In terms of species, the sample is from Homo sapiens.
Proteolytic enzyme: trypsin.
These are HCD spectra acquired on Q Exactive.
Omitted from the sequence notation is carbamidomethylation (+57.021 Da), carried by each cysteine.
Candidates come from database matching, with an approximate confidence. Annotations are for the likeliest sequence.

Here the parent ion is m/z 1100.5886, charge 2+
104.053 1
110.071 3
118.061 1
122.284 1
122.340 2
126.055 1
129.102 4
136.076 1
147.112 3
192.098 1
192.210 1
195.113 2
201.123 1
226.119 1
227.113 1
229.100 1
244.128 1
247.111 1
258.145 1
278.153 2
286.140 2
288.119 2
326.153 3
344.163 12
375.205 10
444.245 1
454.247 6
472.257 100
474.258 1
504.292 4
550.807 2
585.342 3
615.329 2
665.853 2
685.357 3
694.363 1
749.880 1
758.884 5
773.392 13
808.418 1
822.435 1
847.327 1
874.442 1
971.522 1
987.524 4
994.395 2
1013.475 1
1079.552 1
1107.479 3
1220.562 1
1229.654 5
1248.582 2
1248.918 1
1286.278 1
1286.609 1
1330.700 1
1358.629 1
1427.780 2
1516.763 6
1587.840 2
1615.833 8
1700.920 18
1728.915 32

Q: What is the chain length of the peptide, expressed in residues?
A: Its length is 20 residues.

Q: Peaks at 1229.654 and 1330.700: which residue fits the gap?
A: The observed gap, 101.046, agrees with the residue mass of threonine (T), 101.048.

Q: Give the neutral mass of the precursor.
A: Using (m/z − 1.00728) × 2, the mass is 2199.163 Da.

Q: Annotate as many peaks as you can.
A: y1 +K (147.11); y2 +M (278.15); y3 +P (375.21); y4 +P (472.26); y5 +I (585.34); y9 (971.52); y13 (1427.78); b4 (504.29); b7 +PGD (773.39); b8 +T (874.44); b9 +I (987.52); b10 2+ +L (550.81); b11 +E (1229.65); b11 2+ (615.33); b12 +T (1330.70); b12 2+ (665.85); b13 2+ +G (694.36); b14 +E (1516.76); b14 2+ (758.88); b15 +V (1615.83); b15 2+ (808.42); b16 +I (1728.92); y1-H2O (129.10); y4-H2O (454.25); b2-NH3 (227.11); b13-H2O 2+ (685.36); b14-H2O 2+ (749.88); a15 (1587.84); a16 (1700.92); internal PP (195.11); internal PM (229.10); internal GEV (286.14); internal ETG (288.12); internal PPM (326.15); imm M (104.05)

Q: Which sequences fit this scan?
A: SRIFPGDTILETGEVIPPMK
Confidence in the match: 99%

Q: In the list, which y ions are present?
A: y1, y2, y3, y4, y5, y9 and y13.

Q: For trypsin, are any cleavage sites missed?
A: 1 skipped, after R2.

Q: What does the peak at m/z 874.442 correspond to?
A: The ion b8 gives the peak at m/z 874.442; it corresponds to the first 8 residues (SRIFPGDT), charge 1+.

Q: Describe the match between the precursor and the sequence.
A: Since the calculated m/z is 1100.5877, the error works out to +0.8 ppm.